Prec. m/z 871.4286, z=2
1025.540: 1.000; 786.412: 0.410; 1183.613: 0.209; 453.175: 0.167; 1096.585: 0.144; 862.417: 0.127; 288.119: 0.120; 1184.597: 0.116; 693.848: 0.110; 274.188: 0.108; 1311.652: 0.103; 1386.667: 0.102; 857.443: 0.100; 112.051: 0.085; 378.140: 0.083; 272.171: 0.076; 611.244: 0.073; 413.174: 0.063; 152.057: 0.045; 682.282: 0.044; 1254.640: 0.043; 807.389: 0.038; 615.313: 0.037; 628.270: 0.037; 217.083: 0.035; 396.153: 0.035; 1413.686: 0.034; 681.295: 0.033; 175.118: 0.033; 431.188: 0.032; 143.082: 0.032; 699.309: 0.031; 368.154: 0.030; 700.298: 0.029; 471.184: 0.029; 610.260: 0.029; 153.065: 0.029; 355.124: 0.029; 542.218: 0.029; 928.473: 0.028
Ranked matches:
- QGGSTGASAPAAPSSTAAPR (prob. 99%)
Mods: none; Molecular formula: C70H116N24O28; Share of listed intensity explained: 66%; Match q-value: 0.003; Measured neutral mass: 1740.843 Da; Peptide ends: one end was not made by the enzyme
Peak identities:
- internal AA, 143.082
- y1, 175.118
- y2, 272.171
- b5-H2O, 413.174
- b5, 431.188
- b6-NH3, 471.184
- b7-NH3, 542.218
- b8-H2O, 628.270
- b9-H2O, 699.309
- b9-NH3, 700.298
- y8, 786.412
- y19^2+, 807.389
- y9, 857.443
- p-H2O^2+, 862.417
- y10, 928.473
- y11, 1025.540
- y12, 1096.585
- y13, 1183.613
- y14, 1254.640
- y15, 1311.652

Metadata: Sample source (organism): Drosophila melanogaster. The protease used was trypsin. The spectra come from Q Exactive, and fragmentation was by HCD.